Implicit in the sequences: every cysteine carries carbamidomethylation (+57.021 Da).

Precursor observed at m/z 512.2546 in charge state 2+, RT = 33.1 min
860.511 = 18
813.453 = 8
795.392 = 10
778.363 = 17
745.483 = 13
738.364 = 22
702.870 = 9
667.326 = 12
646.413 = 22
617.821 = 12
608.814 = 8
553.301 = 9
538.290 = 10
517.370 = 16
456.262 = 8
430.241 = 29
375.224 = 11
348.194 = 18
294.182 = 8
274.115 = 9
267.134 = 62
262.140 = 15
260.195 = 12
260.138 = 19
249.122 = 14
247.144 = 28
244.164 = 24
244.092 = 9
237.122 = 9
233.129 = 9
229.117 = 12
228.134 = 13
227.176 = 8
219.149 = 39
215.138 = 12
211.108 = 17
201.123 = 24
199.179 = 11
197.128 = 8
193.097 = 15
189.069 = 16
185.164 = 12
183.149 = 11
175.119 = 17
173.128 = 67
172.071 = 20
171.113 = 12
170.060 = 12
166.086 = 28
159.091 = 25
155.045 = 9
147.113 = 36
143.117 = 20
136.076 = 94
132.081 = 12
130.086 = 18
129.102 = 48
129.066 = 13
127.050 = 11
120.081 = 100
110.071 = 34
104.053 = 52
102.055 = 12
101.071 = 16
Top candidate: [Acetyl]-SVQEYLDK - secure
Precursor mass error: +2.5 ppm; Matched intensity: 27%; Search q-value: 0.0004; Measured neutral mass: 1022.495 Da
What each peak is: {"imm Q": 101.071, "a1": 102.055, "y1-H2O": 129.102, "y1-NH3": 130.086, "imm Y": 136.076, "y1": 147.113, "a2": 201.123, "b2-H2O": 211.108, "b2": 229.117, "y2": 262.140, "y3": 375.224, "y4": 538.290, "y5": 667.326, "y6-NH3": 778.363, "y6": 795.392}

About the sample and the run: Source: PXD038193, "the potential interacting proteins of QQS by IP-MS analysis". The sample comes from Arabidopsis thaliana. The study looks for proteins that interact with QQS in Arabidopsis anthers at flower stages 12-15. Anthers from plants overexpressing tagged QQS (35S:QQS-Flag or 35S:QQS-GFP) and from wild type were immunoprecipitated with anti-FLAG or anti-GFP and analysed by MS. Wild type serves as the background control for each tag. Experimental condition: material: anthers; time: flower stage 12-15; genotype: wild type; extract: anti-FLAG immunoprecipitation. The proteins had been digested by trypsin. Acquisition details: instrument LTQ, fragmentation HCD.